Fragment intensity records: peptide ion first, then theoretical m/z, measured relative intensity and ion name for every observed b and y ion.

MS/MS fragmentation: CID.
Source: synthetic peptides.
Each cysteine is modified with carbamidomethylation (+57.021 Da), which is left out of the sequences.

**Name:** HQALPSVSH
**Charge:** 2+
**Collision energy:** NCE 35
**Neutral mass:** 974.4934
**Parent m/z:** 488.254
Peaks
    156.08  272 (y(1))
    215.11  4 (y(4)++)
    243.11  257 (y(2))
    263.63  92 (y(5)++)
    266.12  458 (b(2))
    274.15  6 (b(5)++)
    317.67  7 (b(6)++)
    320.18  27 (y(6)++)
    337.16  76 (b(3))
    342.18  46 (y(3))
    410.72  560 (b(8)++)
    419.72  163 (y(8)++)
    429.21  46 (y(4))
    450.25  467 (b(4))
    526.26  590 (y(5))
    547.30  10 (b(5))
    634.33  53 (b(6))
    639.35  172 (y(6))
    710.38  999 (y(7))
    733.40  252 (b(7))
    820.43  465 (b(8))
    838.44  213 (y(8))

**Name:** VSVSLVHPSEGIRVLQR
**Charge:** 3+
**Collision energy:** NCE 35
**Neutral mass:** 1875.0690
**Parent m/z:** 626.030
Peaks
    175.12  1 (y(1))
    187.11  19 (b(2))
    258.17  10 (y(4)++)
    286.18  13 (b(3))
    303.18  4 (y(2))
    373.21  19 (b(4))
    410.24  11 (b(8)++)
    416.26  18 (y(3))
    421.27  95 (y(7)++)
    485.79  7 (y(8)++)
    486.29  65 (b(5))
    515.33  41 (y(4))
    518.28  18 (b(10)++)
    529.31  22 (y(9)++)
    577.84  331 (y(10)++)
    585.36  53 (b(6))
    603.33  43 (b(12)++)
    646.37  717 (y(11)++)
    671.43  11 (y(5))
    681.38  11 (b(13)++)
    695.90  999 (y(12)++)
    722.42  102 (b(7))
    752.44  325 (y(13)++)
    784.52  20 (y(6))
    787.46  50 (b(15)++)
    795.96  747 (y(14)++)
    819.47  12 (b(8))
    841.54  21 (y(7))
    845.49  275 (y(15)++)
    851.49  41 (b(16)++)
    889.01  76 (y(16)++)
    906.50  6 (b(9))
    970.58  7 (y(8))
    1035.55  20 (b(10))
    1057.61  1 (y(9))
    1092.57  3 (b(11))
    1154.66  4 (y(10))

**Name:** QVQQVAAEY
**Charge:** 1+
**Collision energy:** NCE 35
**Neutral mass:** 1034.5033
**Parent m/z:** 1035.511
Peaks
    311.12  13 (y(2))
    356.19  41 (b(3))
    382.16  4 (y(3))
    453.20  11 (y(4))
    484.25  31 (b(4))
    552.27  27 (y(5))
    583.32  145 (b(5))
    654.36  162 (b(6))
    680.33  60 (y(6))
    725.39  357 (b(7))
    808.38  100 (y(7))
    854.44  999 (b(8))

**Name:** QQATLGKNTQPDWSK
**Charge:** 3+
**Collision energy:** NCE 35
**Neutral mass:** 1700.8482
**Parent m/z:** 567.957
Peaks
    234.14  10 (y(2))
    257.12  20 (b(2))
    268.13  7 (y(4)++)
    316.66  120 (y(5)++)
    328.16  10 (b(3))
    380.68  3 (y(6)++)
    420.22  129 (y(3))
    421.23  27 (b(8)++)
    429.21  12 (b(4))
    431.21  50 (y(7)++)
    471.75  93 (b(9)++)
    488.23  31 (y(8)++)
    535.25  20 (y(4))
    535.78  58 (b(10)++)
    542.29  43 (b(5))
    580.79  509 (y(10)++)
    584.31  21 (b(11)++)
    599.31  5 (b(6))
    632.30  999 (y(5))
    637.33  343 (y(11)++)
    687.85  222 (y(12)++)
    723.37  420 (y(13)++)
    727.41  17 (b(7))
    734.86  10 (b(13)++)
    760.36  70 (y(6))
    778.38  31 (b(14)++)
    787.40  33 (y(14)++)
    841.45  4 (b(8))
    861.41  34 (y(7))
    942.50  2 (b(9))
    975.45  35 (y(8))
    1070.56  3 (b(10))
    1160.57  1 (y(10))
    1282.64  1 (b(12))

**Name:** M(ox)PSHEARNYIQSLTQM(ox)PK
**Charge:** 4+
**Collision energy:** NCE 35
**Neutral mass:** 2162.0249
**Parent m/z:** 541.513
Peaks
    196.10  1 (y(3)++)
    235.10  5 (b(4)++)
    244.17  26 (y(2))
    245.10  18 (b(2))
    260.13  10 (y(4)++)
    299.62  9 (b(5)++)
    310.66  94 (y(5)++)
    332.13  7 (b(3))
    335.14  5 (b(6)++)
    367.20  67 (y(6)++)
    368.16  71 (b(9)+++)
    391.20  35 (y(3))
    405.86  90 (b(10)+++)
    410.72  53 (y(7)++)
    413.19  9 (b(7)++)
    448.54  999 (b(11)+++)
    469.19  14 (b(4))
    470.21  8 (b(8)++)
    474.74  88 (y(8)++)
    477.55  311 (b(12)+++)
    498.93  5 (y(12)+++)
    515.25  102 (b(13)+++)
    519.26  180 (y(4))
    531.29  28 (y(9)++)
    548.93  38 (b(14)+++)
    551.74  154 (b(9)++)
    591.62  20 (b(15)+++)
    598.23  48 (b(5))
    608.28  265 (b(10)++)
    611.31  11 (y(15)+++)
    612.82  134 (y(10)++)
    620.31  775 (y(5))
    640.32  107 (y(16)+++)
    640.63  107 (b(16)+++)
    669.84  15 (y(11)++)
    672.31  286 (b(11)++)
    672.67  286 (y(17)+++)
    715.83  523 (b(12)++)
    733.39  102 (y(6))
    772.37  77 (b(13)++)
    783.41  2 (y(13)++)
    820.42  206 (y(7))
    825.37  4 (b(7))
    847.93  2 (y(14)++)
    916.46  1 (y(15)++)
    948.48  22 (y(8))
    959.98  1 (y(16)++)
    960.44  1 (b(16)++)
    1008.50  1 (y(17)++)
    1061.57  1 (y(9))
    1215.56  1 (b(10))

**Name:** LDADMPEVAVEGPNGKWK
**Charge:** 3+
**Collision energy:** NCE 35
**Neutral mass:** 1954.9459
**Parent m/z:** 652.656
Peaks
    229.12  101 (b(2))
    231.15  2 (y(3)++)
    300.16  21 (b(3))
    333.19  6 (y(2))
    365.21  2 (y(6)++)
    393.72  10 (y(7)++)
    415.18  39 (b(4))
    458.24  6 (y(8)++)
    461.29  3 (y(3))
    507.77  4 (y(9)++)
    518.31  10 (y(4))
    543.29  11 (y(10)++)
    546.22  63 (b(5))
    592.82  12 (y(11)++)
    632.35  8 (y(5))
    643.28  30 (b(6))
    657.35  2 (y(12)++)
    705.87  549 (y(13)++)
    729.40  5 (y(6))
    771.39  271 (y(14)++)
    772.32  99 (b(7))
    786.43  13 (y(7))
    828.91  266 (y(15)++)
    864.42  999 (y(16)++)
    871.39  6 (b(8))
    905.43  8 (b(17)++)
    915.47  11 (y(8))
    921.94  266 (y(17)++)
    942.42  7 (b(9))
    1014.54  3 (y(9))
    1041.49  1 (b(10))
    1085.57  2 (y(10))
    1184.64  2 (y(11))
    1227.56  1 (b(12))
    1410.74  1 (y(13))

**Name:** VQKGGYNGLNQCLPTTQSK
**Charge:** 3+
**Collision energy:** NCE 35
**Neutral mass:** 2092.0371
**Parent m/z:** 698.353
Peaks
    207.13  1 (b(4)++)
    228.13  22 (b(2))
    232.13  3 (y(4)++)
    234.14  18 (y(2))
    317.17  10 (b(6)++)
    331.18  68 (y(6)++)
    356.23  18 (b(3))
    362.20  18 (y(3))
    374.19  8 (b(7)++)
    387.72  17 (y(7)++)
    413.25  13 (b(4))
    459.25  20 (b(9)++)
    463.25  57 (y(4))
    467.74  42 (y(8)++)
    470.27  76 (b(5))
    516.27  62 (b(10)++)
    531.77  52 (y(9)++)
    564.30  35 (y(5))
    580.30  59 (b(11)++)
    588.79  148 (y(10)++)
    633.34  72 (b(6))
    645.33  62 (y(11)++)
    660.31  135 (b(12)++)
    661.35  999 (y(6))
    673.84  145 (y(12)++)
    716.85  57 (b(13)++)
    747.38  38 (b(7))
    765.38  22 (b(14)++)
    774.44  246 (y(7))
    804.40  51 (b(8))
    812.39  28 (y(14)++)
    815.90  24 (b(15)++)
    840.90  27 (y(15)++)
    866.43  28 (b(16)++)
    869.41  33 (y(16)++)
    917.48  100 (b(9))
    930.46  61 (b(17)++)
    933.46  80 (y(17)++)
    934.47  347 (y(8))
    973.97  33 (b(18)++)
    1031.53  41 (b(10))
    1062.52  66 (y(9))
    1159.59  32 (b(11))
    1176.57  44 (y(10))
    1289.65  1 (y(11))
    1319.62  3 (b(12))
    1346.67  4 (y(12))
    1432.70  10 (b(13))

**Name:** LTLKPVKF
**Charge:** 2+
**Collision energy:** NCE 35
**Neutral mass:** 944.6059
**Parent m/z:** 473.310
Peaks
    166.09  331 (y(1))
    215.14  522 (b(2))
    277.19  53 (b(5)++)
    294.18  280 (y(2))
    309.70  21 (y(5)++)
    328.22  23 (b(3))
    366.24  312 (y(6)++)
    390.77  664 (b(7)++)
    393.25  29 (y(3))
    416.77  667 (y(7)++)
    456.32  203 (b(4))
    490.30  664 (y(4))
    553.37  20 (b(5))
    618.40  420 (y(5))
    652.44  999 (b(6))
    731.48  908 (y(6))
    780.53  599 (b(7))
    832.53  157 (y(7))

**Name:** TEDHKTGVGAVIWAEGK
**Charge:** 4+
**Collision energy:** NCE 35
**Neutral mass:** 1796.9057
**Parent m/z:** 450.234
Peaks
    147.11  22 (y(1))
    167.09  3 (y(3)++)
    202.61  23 (y(4)++)
    204.13  24 (y(2))
    204.43  24 (b(5)+++)
    231.10  15 (b(2))
    238.11  4 (b(6)+++)
    242.10  18 (b(4)++)
    257.12  9 (b(7)+++)
    290.14  6 (b(8)+++)
    295.65  368 (y(5)++)
    306.14  3 (b(5)++)
    309.15  9 (b(9)+++)
    333.18  89 (y(3))
    346.12  22 (b(3))
    352.19  130 (y(6)++)
    356.67  22 (b(6)++)
    365.85  61 (b(11)+++)
    385.18  27 (b(7)++)
    403.55  99 (b(12)+++)
    404.21  330 (y(4))
    434.71  79 (b(8)++)
    439.25  151 (y(13)+++)
    463.22  8 (b(9)++)
    465.57  368 (b(13)+++)
    465.76  368 (y(9)++)
    483.18  13 (b(4))
    489.25  113 (b(14)+++)
    498.74  150 (b(10)++)
    515.29  21 (y(10)++)
    523.28  32 (y(15)+++)
    543.80  52 (y(11)++)
    548.28  999 (b(11)++)
    551.27  38 (b(16)+++)
    566.29  39 (y(16)+++)
    590.29  557 (y(5))
    594.32  22 (y(12)++)
    604.82  820 (b(12)++)
    611.28  24 (b(5))
    658.37  8 (y(13)++)
    697.86  47 (b(13)++)
    703.38  47 (y(6))
    712.33  6 (b(6))
    733.38  21 (b(14)++)
    769.35  5 (b(7))
    784.41  5 (y(15)++)
    802.45  11 (y(7))
    826.41  1 (b(16)++)
    848.94  1 (y(16)++)
    868.42  4 (b(8))
    925.44  1 (b(9))
    930.50  1 (y(9))
    996.47  1 (b(10))

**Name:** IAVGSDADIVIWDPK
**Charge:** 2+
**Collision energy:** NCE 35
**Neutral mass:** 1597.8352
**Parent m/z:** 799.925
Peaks
    244.17  350 (y(2))
    284.20  57 (b(3))
    341.22  50 (b(4))
    359.19  375 (y(3))
    428.25  28 (b(5))
    493.27  2 (y(8)++)
    543.28  97 (b(6))
    545.27  566 (y(4))
    586.30  20 (y(10)++)
    614.31  100 (b(7))
    629.82  13 (y(11)++)
    658.33  869 (y(12)++)
    658.36  869 (y(5))
    707.86  999 (y(13)++)
    729.34  183 (b(8))
    743.38  152 (y(14)++)
    757.42  594 (y(6))
    842.43  262 (b(9))
    870.51  403 (y(7))
    941.49  469 (b(10))
    985.54  340 (y(8))
    1054.58  388 (b(11))
    1056.57  383 (y(9))
    1171.60  408 (y(10))
    1240.66  458 (b(12))
    1258.63  199 (y(11))
    1315.65  554 (y(12))
    1355.68  386 (b(13))
    1414.72  107 (y(13))
    1485.76  9 (y(14))

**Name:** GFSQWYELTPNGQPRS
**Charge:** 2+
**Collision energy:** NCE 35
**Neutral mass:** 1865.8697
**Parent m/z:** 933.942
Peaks
    292.13  4 (b(3))
    359.20  127 (y(3))
    420.19  5 (b(4))
    485.26  4 (y(9)++)
    487.26  21 (y(4))
    544.28  46 (y(5))
    549.78  3 (y(10)++)
    606.27  49 (b(5))
    631.31  6 (y(11)++)
    658.33  34 (y(6))
    724.35  16 (y(12)++)
    755.38  999 (y(7))
    769.33  66 (b(6))
    788.38  35 (y(13)++)
    831.90  31 (y(14)++)
    856.43  526 (y(8))
    881.42  99 (b(15)++)
    898.37  98 (b(7))
    905.43  46 (y(15)++)
    969.51  156 (y(9))
    1011.46  218 (b(8))
    1098.55  161 (y(10))
    1112.50  413 (b(9))
    1209.56  9 (b(10))
    1261.62  153 (y(11))
    1323.60  27 (b(11))
    1380.62  16 (b(12))
    1447.70  55 (y(12))
    1508.68  129 (b(13))
    1575.76  1 (y(13))
    1605.73  6 (b(14))
    1662.79  2 (y(14))

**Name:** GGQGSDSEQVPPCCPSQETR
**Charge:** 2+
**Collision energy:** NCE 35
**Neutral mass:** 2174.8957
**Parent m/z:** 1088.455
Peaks
    387.16  1 (b(5))
    405.21  3 (y(3))
    502.19  6 (b(6))
    533.27  1 (y(4))
    589.22  1 (b(7))
    616.26  3 (y(10)++)
    620.30  1 (y(5))
    717.35  35 (y(6))
    718.26  10 (b(8))
    729.83  5 (y(12)++)
    794.35  2 (y(13)++)
    837.86  1 (y(14)++)
    846.32  14 (b(9))
    877.38  34 (y(7))
    938.89  4 (y(16)++)
    945.39  315 (b(10))
    967.40  5 (y(17)++)
    1031.43  4 (y(18)++)
    1037.41  8 (y(8))
    1042.44  18 (b(11))
    1134.47  28 (y(9))
    1139.50  1 (b(12))
    1231.52  999 (y(10))
    1299.53  19 (b(13))
    1330.59  34 (y(11))
    1458.65  13 (y(12))
    1459.56  26 (b(14))
    1587.69  5 (y(13))
    1643.64  1 (b(16))
    1674.72  12 (y(14))
    1771.70  8 (b(17))
    1876.78  1 (y(16))